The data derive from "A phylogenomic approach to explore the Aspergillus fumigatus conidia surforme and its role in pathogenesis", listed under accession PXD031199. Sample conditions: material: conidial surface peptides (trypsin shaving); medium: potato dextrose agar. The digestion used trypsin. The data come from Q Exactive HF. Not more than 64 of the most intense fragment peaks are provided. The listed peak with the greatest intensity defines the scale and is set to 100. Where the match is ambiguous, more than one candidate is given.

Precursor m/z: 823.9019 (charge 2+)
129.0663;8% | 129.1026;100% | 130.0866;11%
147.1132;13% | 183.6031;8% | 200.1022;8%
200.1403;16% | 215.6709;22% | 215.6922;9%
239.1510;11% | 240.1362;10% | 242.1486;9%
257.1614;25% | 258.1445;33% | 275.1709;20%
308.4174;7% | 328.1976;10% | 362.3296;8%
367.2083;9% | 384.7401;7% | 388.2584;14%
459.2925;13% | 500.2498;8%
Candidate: AGAKGDGQTDDTAAIQK
Confidence in the match: 99%
Other candidates: none
Chemical formula: C66H111N21O28 | Error: -0.9 ppm | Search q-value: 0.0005 | Precursor neutral mass: 1645.789 Da | Termini: one end was not made by the enzyme
Annotation: 129.0663 (b2), 129.1026 (y1-H2O), 130.0866 (y1-NH3), 147.1132 (y1), 200.1022 (b3), 257.1614 (y2-H2O), 258.1445 (y2-NH3), 275.1709 (y2), 328.1976 (b4), 367.2083 (b5-H2O), 388.2584 (y3), 459.2925 (y4), 500.2498 (b6)